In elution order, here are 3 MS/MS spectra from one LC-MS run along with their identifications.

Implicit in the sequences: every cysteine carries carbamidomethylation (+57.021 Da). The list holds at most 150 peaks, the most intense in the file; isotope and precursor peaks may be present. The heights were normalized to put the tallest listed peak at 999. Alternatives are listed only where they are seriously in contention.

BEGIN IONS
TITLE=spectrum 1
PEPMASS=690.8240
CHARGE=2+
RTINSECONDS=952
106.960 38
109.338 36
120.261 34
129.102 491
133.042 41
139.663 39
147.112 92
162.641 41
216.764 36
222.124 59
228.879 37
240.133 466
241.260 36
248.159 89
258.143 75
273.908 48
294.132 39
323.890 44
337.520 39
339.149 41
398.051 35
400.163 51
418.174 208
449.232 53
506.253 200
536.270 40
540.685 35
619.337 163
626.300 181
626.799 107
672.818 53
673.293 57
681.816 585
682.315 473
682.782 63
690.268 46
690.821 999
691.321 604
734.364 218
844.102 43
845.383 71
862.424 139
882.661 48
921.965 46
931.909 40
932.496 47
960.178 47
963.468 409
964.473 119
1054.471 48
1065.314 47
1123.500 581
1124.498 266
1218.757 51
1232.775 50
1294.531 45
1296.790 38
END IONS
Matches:
1. EKCTQDLGNSTK (99%)
Intensity explained: 81%
Source protein: Talin-1 (TLN1, Q9Y490)
Protein positions: 1085-1096
Protein's organism: Homo sapiens
Peak assignments:
  147.112 y1+
  248.159 y2+
  449.232 y4+
  506.253 y5+
  619.337 y6+
  734.364 y7+
  862.424 y8+
  963.468 y9+
  1123.500 y10+
  626.300 y11++
  258.143 b2+
  418.174 b3+
  129.102 y1-H2O+
  240.133 b2-H2O+
  400.163 b3-H2O+
  681.816 parent-H2O++
  690.821 parent++
  133.042 imm C(cam)
  626.799 y11++ M+1
  682.315 parent-H2O++ M+1
  691.321 parent++ M+1
  964.473 y9+ M+1
  1124.498 y10+ M+1

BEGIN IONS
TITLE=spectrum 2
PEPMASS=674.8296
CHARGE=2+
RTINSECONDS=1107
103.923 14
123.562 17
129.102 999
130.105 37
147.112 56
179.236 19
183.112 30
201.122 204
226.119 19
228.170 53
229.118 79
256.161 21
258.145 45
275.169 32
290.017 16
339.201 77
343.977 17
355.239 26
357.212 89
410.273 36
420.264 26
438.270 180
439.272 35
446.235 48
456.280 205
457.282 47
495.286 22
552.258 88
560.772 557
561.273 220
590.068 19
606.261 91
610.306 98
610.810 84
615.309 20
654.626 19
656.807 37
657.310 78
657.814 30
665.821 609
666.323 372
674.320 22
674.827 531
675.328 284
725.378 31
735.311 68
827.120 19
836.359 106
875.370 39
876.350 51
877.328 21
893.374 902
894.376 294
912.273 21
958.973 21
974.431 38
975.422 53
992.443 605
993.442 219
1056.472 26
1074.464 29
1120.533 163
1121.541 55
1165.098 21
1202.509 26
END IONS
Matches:
1. EVKVGTECGNQK (99%)
Intensity explained: 93%
Source protein: Filamin-A (FLNA, P21333)
Protein positions: 567-578
Protein's organism: Homo sapiens
Peak assignments:
  147.112 y1+
  275.169 y2+
  446.235 y4+
  606.261 y5+
  735.311 y6+
  836.359 y7+
  893.374 y8+
  992.443 y9+
  1120.533 y10+
  560.772 y10++
  610.306 y11++
  229.118 b2+
  357.212 b3+
  456.280 b4+
  129.102 y1-H2O+
  258.145 y2-NH3+
  875.370 y8-H2O+
  876.350 y8-NH3+
  974.431 y9-H2O+
  975.422 y9-NH3+
  552.258 y10-NH3++
  339.201 b3-H2O+
  438.270 b4-H2O+
  495.286 b5-H2O+
  725.378 b7-H2O+
  1056.472 b10-H2O+
  201.122 a2+
  665.821 parent-H2O++
  674.827 parent++
  228.170 VK internal
  130.105 y1-H2O+ M+1
  439.272 b4-H2O+ M+1
  457.282 b4+ M+1
  561.273 y10++ M+1
  610.810 y11++ M+1
  666.323 parent-H2O++ M+1
  675.328 parent++ M+1
  894.376 y8+ M+1
  993.442 y9+ M+1
  1121.541 y10+ M+1

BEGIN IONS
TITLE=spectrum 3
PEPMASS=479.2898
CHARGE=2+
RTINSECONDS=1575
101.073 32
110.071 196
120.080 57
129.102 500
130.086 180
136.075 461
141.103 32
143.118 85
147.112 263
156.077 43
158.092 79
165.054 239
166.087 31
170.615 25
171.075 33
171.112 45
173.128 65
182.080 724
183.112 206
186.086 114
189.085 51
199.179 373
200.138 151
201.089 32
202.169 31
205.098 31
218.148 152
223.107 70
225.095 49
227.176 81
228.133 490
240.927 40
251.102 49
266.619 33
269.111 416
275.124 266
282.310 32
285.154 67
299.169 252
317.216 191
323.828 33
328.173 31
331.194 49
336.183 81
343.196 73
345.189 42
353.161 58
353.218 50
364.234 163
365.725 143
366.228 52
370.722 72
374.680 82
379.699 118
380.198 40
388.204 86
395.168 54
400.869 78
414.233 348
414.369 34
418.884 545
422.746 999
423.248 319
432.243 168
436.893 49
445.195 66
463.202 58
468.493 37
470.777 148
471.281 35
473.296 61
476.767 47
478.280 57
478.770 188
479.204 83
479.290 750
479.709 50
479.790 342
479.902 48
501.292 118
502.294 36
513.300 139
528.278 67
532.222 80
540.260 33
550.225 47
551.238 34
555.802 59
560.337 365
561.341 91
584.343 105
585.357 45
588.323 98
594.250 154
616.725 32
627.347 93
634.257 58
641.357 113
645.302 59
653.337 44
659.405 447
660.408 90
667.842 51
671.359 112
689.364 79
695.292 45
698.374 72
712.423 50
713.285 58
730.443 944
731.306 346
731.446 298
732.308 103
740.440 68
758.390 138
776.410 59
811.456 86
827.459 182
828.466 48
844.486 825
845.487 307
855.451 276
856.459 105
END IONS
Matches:
1. INAVKDVAK (99%)
Intensity explained: 52%
Source protein: Talin-1 (TLN1, Q9Y490)
Protein positions: 2081-2089
Protein's organism: Homo sapiens
Peak assignments:
  147.112 y1+
  218.148 y2+
  317.216 y3+
  432.243 y4+
  560.337 y5+
  659.405 y6+
  730.443 y7+
  365.725 y7++
  844.486 y8+
  422.746 y8++
  228.133 b2+
  299.169 b3+
  641.357 b6+
  811.456 b8+
  129.102 y1-H2O+
  130.086 y1-NH3+
  414.233 y4-H2O+
  827.459 y8-NH3+
  200.138 a2+
  470.777 parent-NH3++
  479.290 parent++
  143.118 AV-CO internal
  158.092 NA-CO internal
  171.112 AV internal
  186.086 NA internal
  285.154 NAV internal
  343.196 VKD internal
  366.228 y7++ M+1
  423.248 y8++ M+1
  471.281 parent-NH3++ M+1
  479.790 parent++ M+1
  561.341 y5+ M+1
  660.408 y6+ M+1
  731.446 y7+ M+1
  828.466 y8-NH3+ M+1
  845.487 y8+ M+1

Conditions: Species of origin: Homo sapiens. Ion dissociation was performed by HCD.